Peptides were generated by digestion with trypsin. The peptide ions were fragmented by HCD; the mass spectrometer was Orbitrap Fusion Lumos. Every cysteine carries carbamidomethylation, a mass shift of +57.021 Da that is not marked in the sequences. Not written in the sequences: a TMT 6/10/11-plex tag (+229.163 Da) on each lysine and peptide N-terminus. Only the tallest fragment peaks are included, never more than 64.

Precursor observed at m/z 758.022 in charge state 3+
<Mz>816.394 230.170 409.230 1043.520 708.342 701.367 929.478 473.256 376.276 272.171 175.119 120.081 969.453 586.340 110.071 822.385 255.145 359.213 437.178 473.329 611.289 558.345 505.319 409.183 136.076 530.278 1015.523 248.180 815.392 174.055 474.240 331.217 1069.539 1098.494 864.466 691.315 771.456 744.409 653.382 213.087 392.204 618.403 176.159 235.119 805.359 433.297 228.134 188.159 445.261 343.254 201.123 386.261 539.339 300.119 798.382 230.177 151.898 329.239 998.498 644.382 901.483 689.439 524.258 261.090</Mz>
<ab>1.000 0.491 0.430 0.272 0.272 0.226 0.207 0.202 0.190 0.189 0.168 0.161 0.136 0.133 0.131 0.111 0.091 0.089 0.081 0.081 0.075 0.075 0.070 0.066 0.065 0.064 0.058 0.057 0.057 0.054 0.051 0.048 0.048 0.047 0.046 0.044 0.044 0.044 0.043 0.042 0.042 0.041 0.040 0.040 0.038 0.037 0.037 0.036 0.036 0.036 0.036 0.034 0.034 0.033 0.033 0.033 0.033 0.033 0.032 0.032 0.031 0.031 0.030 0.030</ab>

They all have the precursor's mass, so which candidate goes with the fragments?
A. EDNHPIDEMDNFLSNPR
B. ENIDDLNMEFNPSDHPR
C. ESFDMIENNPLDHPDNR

Choice B (ENIDDLNMEFNPSDHPR).

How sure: 0.99
Ions assigned: 175.119 y1 | 272.171 y2 | 409.230 y3 | 524.258 y4 | 611.289 y5 | 708.342 y6 | 822.385 y7 | 969.453 y8 | 1098.494 y9 | 359.213 b1 | 473.256 b2 | 586.340 b3 | 701.367 b4 | 816.394 b5 | 929.478 b6 | 1043.520 b7 | 255.145 y2-NH3 | 392.204 y3-NH3 | 691.315 y6-NH3 | 805.359 y7-NH3 | 798.382 b5-H2O | 331.217 a1 | 445.261 a2 | 558.345 a3 | 901.483 a6 | 1015.523 a7 | 228.134 internal-NI | 235.119 internal-HP | 261.090 internal-ME | 300.119 internal-PSD | 437.178 internal-PSDH | 110.071 immonium H | 120.081 immonium F | 230.170 whole tag